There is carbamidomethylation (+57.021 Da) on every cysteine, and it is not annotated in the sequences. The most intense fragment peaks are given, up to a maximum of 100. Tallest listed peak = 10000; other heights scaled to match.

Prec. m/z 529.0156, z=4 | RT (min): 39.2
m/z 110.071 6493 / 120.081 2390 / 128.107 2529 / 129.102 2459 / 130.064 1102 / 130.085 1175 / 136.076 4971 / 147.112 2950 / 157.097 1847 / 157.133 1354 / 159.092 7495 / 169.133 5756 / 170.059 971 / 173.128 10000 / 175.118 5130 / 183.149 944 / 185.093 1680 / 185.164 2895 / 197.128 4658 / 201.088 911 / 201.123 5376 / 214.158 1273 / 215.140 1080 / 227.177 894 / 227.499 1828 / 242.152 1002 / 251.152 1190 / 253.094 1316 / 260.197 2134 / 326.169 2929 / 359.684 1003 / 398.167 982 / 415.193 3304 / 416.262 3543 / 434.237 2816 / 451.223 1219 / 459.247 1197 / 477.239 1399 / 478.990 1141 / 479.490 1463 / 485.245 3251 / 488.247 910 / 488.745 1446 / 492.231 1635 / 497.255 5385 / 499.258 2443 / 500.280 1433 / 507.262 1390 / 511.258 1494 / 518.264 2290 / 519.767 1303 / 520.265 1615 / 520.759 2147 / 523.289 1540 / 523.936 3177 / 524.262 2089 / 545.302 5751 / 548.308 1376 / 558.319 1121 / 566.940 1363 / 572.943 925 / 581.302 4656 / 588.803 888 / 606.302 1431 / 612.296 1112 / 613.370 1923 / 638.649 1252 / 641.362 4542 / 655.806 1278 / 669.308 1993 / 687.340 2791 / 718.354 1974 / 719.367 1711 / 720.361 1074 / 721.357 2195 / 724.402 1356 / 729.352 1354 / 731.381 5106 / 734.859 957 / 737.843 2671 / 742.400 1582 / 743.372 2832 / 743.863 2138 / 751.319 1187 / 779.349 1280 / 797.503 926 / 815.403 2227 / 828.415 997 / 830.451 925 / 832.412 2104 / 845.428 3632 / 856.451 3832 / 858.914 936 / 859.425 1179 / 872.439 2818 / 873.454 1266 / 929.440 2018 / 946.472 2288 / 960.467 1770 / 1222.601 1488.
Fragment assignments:
  110.071 immonium H
  120.081 immonium F
  136.076 immonium Y
  173.128 a(2)
  175.118 y(1)
  201.123 b(2)
  326.169 PVE internal
  359.684 y(6) 2+
  434.237 y(4)
  478.990 y(16) 4+
  492.231 y(12) 3+
  572.943 y(14) 3+
  581.302 y(5)
  669.308 y(11) 2+
  718.354 y(6)
  737.843 y(12) 2+
  832.412 y(7)
  858.914 y(14) 2+
  873.454 b(8)-H2O
  960.467 y(8)
  1222.601 y(10)
Putative peptide: VTPVELHDYVQNHFTSAR (high, 99%)
Formula: C94H141N27O29; Calculated monoisotopic mass: 2112.0389 Da; Error: -2.6 ppm; Intensity explained: 28%; Observed mass: 2112.033 Da; Stretches of unproven order: V1-T2, P3-V4, E5-L6, Y9-V10, T15-A17

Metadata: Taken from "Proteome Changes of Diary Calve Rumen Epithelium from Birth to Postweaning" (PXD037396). Organism of origin: Bos taurus. Conditions of this sample: strain: Holstein; material: rumen epithelium. Protein digestion was performed with trypsin. Which instrument and fragmentation? Q Exactive HF and HCD.